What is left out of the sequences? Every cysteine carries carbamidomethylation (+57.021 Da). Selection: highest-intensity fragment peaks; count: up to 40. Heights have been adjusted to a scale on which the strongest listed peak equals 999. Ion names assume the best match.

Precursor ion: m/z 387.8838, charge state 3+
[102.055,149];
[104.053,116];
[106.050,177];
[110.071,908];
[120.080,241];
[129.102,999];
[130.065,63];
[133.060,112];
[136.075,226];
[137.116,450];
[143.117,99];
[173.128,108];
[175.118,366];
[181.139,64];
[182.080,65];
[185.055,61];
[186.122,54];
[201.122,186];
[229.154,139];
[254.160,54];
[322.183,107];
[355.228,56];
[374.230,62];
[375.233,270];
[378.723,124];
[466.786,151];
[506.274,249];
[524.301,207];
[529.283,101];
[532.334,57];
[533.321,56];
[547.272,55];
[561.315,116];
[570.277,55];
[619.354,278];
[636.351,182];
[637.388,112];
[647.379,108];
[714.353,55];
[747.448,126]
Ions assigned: 175.118 [y1] | 619.354 [y5] | 375.233 [y3] | 506.274 [y4] | 524.301 [y9^2] | 466.786 [y8^2] | 747.448 [y6] | 104.053 [imm(M)] | 374.230 [y6^2]
Peptide call: NN[+0.9840]GKKLMTVR, high, 98%
Elemental formula: C48H88N16O15S
Calculated mass: 1160.6336 Da
Error: -3.4 ppm
Taxon: Homo sapiens
Observed mass: 1160.630 Da
Residues whose order the peaks leave open: G3-K4, T8-V9

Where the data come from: Taxonomy: Homo sapiens. Sample details: material: cell lysate; method: SILAC, Q Exactive; silac pair: MCF-10A vs MCF-7. Protein digestion was performed with trypsin. The method of fragmentation was HCD.